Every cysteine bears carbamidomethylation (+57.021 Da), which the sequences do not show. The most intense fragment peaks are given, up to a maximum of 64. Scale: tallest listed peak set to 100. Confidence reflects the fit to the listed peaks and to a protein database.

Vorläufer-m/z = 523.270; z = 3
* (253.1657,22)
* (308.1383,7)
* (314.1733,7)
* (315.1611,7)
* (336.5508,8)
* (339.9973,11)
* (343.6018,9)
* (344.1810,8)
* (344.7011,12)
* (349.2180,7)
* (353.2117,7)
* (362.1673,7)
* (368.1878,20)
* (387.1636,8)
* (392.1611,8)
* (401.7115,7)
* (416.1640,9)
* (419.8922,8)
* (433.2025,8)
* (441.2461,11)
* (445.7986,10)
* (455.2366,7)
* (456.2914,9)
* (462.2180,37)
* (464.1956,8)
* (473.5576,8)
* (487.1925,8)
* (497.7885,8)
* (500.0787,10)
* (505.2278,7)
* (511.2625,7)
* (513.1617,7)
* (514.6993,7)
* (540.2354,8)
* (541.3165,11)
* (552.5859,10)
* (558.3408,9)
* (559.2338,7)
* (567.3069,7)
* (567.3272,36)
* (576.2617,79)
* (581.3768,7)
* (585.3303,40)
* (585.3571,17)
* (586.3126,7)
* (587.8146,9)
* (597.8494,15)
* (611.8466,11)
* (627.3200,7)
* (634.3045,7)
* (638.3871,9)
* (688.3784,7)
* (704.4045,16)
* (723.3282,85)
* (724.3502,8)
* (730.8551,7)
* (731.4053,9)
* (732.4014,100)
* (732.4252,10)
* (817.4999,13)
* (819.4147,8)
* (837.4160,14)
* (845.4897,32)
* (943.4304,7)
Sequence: IRDVTFLFNEEGK (confidence 90%)
Modified residues: none
Chemical formula: C71H110N18O22
Calculated mass: 1566.8042 Da
Cleavages seen: 5 of 12
From protein: E3 ubiquitin-protein ligase UBR4 (UBR4, Q5T4S7)
Residues: 2046-2058
Residues whose order the peaks leave open: I1-T5, E10-K13
Matched peaks: {"b6": 732.40, "y6": 723.33, "y5": 576.26, "b5": 585.33, "y4": 462.22, "b5-H2O": 567.33, "b7": 845.49, "b2-NH3": 253.17, "b3-NH3": 368.19, "a6": 704.40, "y6++": 362.17, "y5-NH3": 559.23, "y3-H2O": 315.16}

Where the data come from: The sample material stems from Homo sapiens. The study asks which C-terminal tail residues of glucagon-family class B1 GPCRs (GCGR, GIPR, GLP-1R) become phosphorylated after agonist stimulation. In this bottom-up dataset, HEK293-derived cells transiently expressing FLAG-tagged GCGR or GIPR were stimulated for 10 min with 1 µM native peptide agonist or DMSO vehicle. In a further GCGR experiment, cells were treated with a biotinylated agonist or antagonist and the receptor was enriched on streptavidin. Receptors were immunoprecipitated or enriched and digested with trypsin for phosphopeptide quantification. The sample: strain: FreeStyle 293-F; material: cells; treatment: vehicle (DMSO); time: 10 min. Protein cleavage by trypsin.